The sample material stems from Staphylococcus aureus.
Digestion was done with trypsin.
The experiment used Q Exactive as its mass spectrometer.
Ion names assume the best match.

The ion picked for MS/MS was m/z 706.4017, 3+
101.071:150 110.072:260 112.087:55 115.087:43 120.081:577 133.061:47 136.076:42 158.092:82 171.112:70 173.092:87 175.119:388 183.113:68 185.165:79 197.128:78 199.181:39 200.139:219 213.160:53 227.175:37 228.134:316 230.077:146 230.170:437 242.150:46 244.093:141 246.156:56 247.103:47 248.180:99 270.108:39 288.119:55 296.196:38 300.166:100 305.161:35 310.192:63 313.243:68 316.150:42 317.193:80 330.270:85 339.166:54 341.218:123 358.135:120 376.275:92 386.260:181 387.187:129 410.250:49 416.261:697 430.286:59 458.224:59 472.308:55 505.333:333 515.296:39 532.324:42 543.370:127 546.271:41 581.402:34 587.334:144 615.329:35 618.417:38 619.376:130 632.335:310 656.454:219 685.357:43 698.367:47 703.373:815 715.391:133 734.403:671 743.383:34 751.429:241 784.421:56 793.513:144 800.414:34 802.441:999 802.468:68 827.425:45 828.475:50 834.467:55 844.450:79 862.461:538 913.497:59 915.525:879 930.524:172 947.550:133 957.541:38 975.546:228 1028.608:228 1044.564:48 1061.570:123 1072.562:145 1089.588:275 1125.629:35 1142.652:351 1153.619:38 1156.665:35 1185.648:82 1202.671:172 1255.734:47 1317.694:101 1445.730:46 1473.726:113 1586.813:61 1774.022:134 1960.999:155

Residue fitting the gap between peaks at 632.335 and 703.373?
The separation is 71.038, consistent with alanine (A) at residue mass 71.037.

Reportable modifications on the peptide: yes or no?
Yes, the peptide carries a TMT 6/10/11-plex tag on K2.

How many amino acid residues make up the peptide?
The peptide has 17 residues.

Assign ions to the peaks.
802.441 = y8+, 915.525 = y9+, 703.373 = y7+, 416.261 = y4+, 734.403 = b4+, 120.081 = F immonium, 862.461 = b5+, 230.170 = cleaved tag, 175.119 = y1+, 1142.652 = y11+, 505.333 = b2+, 228.134 = int IN, 632.335 = y6+, 1089.588 = b7+, 975.546 = b6+, 1028.608 = y10+, 200.139 = int IN-CO, 1202.671 = b8+, 101.071 = Q immonium, 230.077 = int ND, 1072.562 = b7-NH3+, 587.334 = int K[+229.1629]ND, 244.093 = int DQ, 715.391 = int K[+229.1629]NDQ, 947.550 = a6+, 619.376 = b3+, 387.187 = int VATD, 341.218 = int INI, 358.135 = int NDQ, 300.166 = y3-NH3+, 173.092 = int AT, 158.092 = y1-NH3+, 1185.648 = b8-NH3+, 317.193 = y3+, 844.450 = b5-H2O+, 185.165 = int LV-CO, 171.112 = int VA, 310.192 = b3++, 246.156 = y2+, 472.308 = int K[+229.1629]N, 288.119 = int ATD, 834.467 = a5+, 112.087 = R-NH3 immonium, 213.160 = int LV, 1255.734 = y12+, 242.150 = int QI, 685.357 = y7-H2O+, 316.150 = int TDV, 199.181 = int IL-CO, 270.108 = int ATD-H2O, 957.541 = b6-H2O+, 227.175 = int IL, 1125.629 = y11-NH3+

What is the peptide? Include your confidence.
#1 FK[+229.1629]NDQINILVATDVAAR 0.99